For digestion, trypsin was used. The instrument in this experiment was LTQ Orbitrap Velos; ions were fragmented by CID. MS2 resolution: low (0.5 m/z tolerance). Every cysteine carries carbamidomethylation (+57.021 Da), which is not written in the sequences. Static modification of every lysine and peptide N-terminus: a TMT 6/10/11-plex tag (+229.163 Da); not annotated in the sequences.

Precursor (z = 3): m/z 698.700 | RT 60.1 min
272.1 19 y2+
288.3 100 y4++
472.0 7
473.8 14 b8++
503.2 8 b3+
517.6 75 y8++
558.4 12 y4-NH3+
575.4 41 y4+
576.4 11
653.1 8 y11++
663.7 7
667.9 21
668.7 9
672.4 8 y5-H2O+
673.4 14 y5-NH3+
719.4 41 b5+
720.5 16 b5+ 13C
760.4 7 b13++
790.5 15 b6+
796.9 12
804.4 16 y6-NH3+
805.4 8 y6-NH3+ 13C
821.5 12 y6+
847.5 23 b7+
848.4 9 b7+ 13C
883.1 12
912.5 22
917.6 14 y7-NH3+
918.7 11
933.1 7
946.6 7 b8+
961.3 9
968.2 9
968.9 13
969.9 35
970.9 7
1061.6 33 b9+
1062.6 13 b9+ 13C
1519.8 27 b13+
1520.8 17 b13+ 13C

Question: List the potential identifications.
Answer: TTATDAGVDVLMDFRPR
How sure: 0.99
Other contenders: -

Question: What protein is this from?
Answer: Uncharacterized protein (PCAL00307_LOCUS19518, A0A7S4A5G4), residues 111 to 127.

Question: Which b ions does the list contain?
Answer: b3, b5, b6, b7, b8, b9 and b13.

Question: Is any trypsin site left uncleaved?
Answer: None present.

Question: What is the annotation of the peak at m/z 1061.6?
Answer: The peak at m/z 1061.6 is assigned to b9+, which represents the first 9 residues (TTATDAGVD), charge 1+.